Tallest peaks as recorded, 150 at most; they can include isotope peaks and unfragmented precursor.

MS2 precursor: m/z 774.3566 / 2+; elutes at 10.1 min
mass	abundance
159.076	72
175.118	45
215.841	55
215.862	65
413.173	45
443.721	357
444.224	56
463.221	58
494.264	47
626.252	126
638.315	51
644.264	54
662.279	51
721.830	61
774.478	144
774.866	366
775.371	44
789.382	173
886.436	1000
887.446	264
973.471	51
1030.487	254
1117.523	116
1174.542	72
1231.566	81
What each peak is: 886.44: y10 | 443.72: y10++ | 887.45: y10 iso1 | 1030.49: y12 | 789.38: y9 | 1117.52: y13 | 1231.57: y15 | 1174.54: y14 | 159.08: b2 | 463.22: y5 | 444.22: y10++ iso1 | 644.26: b9-H2O | 662.28: b9 | 973.47: y11 | 413.17: b6-H2O | 175.12: y1
Putative IDs:
1. TGASGGSGSPPGTAGSSGR (prob. 99%)
Modified residues: none
Molecular formula: C59H98N22O27
Monoisotopic mass: 1546.6972 Da
Intensity explained: 74%
Protein: Protein kinase domain-containing protein (FRAAL5154, Q0RFF1)
Position in protein: 466-484
Protein's organism: Frankia alni
Order taken from the database: T1-G2, A3-S4, P11-A14, G15-G18

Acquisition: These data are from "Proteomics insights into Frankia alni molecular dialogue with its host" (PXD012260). Derived from Frankia alni ACN14a. Recorded for this sample: strain: ACN14a. Digestion of the proteins employed trypsin. MS/MS acquired on Q Exactive.